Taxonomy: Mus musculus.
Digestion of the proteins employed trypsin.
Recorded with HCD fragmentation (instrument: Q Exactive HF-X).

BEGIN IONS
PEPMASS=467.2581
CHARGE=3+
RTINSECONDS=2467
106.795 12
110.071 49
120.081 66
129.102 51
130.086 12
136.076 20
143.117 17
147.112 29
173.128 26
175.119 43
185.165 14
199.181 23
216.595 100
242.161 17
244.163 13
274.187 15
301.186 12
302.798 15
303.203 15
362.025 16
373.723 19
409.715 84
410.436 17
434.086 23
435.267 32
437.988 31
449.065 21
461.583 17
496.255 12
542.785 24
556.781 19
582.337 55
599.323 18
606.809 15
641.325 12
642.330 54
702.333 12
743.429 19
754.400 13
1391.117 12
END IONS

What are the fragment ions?
Imm-F = 120.08 | Imm-Y = 136.08 | a2 = 143.12 | y1 = 175.12 | b4++ = 242.16 | b7++ = 409.72 | y3 = 435.27 | prec-NH3+++ = 461.58 | b9++ = 556.78 | y4 = 582.34 | y9-NH3++ = 606.81 | y10-NH3++ = 642.33 | y6 = 754.40

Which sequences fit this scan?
{"VARRYGDFFIR": "99%"}

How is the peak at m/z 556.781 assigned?
The signal at m/z 556.781 is annotated b9++: the first 9 residues (VARRYGDFF), charge 2+.

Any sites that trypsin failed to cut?
Yes; the enzyme missed 2, after R3 and R4.

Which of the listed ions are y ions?
y1, y3, y4 and y6.